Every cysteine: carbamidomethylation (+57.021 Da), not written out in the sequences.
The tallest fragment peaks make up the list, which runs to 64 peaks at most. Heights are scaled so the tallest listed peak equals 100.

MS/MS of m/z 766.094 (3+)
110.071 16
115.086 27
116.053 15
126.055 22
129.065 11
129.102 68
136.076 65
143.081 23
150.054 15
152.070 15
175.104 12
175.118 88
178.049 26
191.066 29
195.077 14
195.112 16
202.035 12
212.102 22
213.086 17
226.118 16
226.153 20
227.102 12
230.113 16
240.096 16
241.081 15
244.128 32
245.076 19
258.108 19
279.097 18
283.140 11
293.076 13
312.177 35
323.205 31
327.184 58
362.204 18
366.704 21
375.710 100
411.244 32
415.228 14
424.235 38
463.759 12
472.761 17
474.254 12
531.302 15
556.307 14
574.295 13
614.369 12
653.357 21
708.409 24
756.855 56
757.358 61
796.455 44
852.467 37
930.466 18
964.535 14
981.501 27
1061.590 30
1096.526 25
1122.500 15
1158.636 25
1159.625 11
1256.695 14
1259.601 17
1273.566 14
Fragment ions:
* 115.086 = a2
* 129.102 = y1-H2O
* 143.081 = b2
* 226.118 = b3-H2O
* 244.128 = b3
* 323.205 = int PKP
* 327.184 = b7(2+)
* 366.704 = b8-H2O(2+)
* 375.710 = b8(2+)
* 415.228 = b9-H2O(2+)
* 424.235 = b9(2+)
* 463.759 = b10-H2O(2+)
* 472.761 = b10(2+)
* 474.254 = y4
* 531.302 = y10(2+)
* 556.307 = b6
* 653.357 = b7
* 796.455 = y7
* 964.535 = y9
* 1061.590 = y10
* 1158.636 = y11
Peptide call: AATSPKPPPPPPPPPAPPKPETK
Match confidence: confident, 99%
Modifications: none | Chemical formula: C108H170N26O29 | Explained intensity: 39% | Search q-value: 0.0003 | Protein match: Unconventional myosin-XVIIIa (Myo18a, A0A4Y5WWJ7) | Position in protein: 138-160 | Stretches of unproven order: S4-K6, P15-A16, P17-K19, P20-K23

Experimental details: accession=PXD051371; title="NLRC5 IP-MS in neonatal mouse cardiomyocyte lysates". The sample was obtained from Mus musculus. Digestion protease: trypsin. Fragmentation: HCD; instrument: Q Exactive HF.